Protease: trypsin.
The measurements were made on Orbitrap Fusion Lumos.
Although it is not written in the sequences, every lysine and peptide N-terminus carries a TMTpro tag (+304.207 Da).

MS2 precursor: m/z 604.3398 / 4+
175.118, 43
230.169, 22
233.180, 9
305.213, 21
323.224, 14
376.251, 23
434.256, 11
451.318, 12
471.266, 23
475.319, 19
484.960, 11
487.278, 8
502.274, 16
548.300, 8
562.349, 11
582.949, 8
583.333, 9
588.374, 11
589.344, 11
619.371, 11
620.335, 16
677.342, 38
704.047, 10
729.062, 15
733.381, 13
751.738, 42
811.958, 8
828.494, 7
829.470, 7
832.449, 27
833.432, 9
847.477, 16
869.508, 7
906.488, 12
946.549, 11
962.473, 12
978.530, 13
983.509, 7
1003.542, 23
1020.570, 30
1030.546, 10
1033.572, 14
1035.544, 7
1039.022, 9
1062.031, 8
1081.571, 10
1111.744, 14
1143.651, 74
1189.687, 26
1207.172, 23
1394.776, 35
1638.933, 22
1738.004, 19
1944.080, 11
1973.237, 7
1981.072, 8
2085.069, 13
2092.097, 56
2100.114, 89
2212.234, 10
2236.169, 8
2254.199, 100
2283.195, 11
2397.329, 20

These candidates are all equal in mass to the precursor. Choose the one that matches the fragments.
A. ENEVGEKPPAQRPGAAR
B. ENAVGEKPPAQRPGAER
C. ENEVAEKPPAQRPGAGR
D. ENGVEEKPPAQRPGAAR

It's A: ENEVGEKPPAQRPGAAR. Tally of matched b and y ions: 15 for A, 5 for B, 8 for C and 11 for D.

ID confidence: 99%
Fragment assignments: y1 175.118, tag ion 305.213, b1 434.256, y5 471.266, y11(3+) 484.960, y10-17(2+) 502.274, b2 548.300, GEK internal 619.371, b3 677.342, b5 833.432, y14(2+) 869.508, y9-17 906.488, b6 962.473, y10-17 1003.542, y10 1020.570, b7 1394.776, y13 1638.933, y14 1738.004, b12 1944.080, y16 1981.072